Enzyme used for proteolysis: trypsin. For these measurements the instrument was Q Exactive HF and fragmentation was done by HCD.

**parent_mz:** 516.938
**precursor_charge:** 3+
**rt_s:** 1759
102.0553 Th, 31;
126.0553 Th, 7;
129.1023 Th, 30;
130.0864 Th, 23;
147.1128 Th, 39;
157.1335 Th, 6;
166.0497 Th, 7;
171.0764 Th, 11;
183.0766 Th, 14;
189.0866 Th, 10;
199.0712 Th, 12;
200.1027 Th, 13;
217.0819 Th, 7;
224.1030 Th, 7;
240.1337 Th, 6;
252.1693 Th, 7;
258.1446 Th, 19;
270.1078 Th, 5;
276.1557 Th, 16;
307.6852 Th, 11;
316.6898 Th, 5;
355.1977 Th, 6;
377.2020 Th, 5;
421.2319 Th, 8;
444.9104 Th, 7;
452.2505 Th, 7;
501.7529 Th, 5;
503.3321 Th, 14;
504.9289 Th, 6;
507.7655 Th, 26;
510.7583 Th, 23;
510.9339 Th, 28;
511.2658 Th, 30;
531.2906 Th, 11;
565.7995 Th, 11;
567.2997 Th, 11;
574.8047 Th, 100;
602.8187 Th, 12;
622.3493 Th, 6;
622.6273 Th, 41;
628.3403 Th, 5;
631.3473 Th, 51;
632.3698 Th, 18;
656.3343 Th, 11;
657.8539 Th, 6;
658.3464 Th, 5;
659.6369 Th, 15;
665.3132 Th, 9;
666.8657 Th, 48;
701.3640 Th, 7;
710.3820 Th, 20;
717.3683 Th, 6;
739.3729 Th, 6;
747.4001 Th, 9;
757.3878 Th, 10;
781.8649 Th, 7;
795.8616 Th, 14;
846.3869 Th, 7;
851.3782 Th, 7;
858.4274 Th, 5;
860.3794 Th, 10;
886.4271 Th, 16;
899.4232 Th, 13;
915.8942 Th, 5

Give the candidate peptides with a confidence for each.
1. ESALSRASDESLRK (prob. 0.99)

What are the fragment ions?
y1+: 147.1128
y4+: 503.3321
y4++: 252.1693
y5+: 632.3698
y5++: 316.6898
y6+: 747.4001
y9++: 531.2906
y10++: 574.8047
y11++: 631.3473
y11+++: 421.2319
y12++: 666.8657
y12+++: 444.9104
y13++: 710.3820
b2+: 217.0819
y1-H2O+: 129.1023
y1-NH3+: 130.0864
y5-H2O++: 307.6852
y10-H2O++: 565.7995
y12-H2O++: 657.8539
y12-NH3++: 658.3464
b2-H2O+: 199.0712
b3-H2O+: 270.1078
b9-H2O+: 899.4232
a1+: 102.0553
a2+: 189.0866
precursor-H2O+++: 510.9339
precursor-NH3+++: 511.2658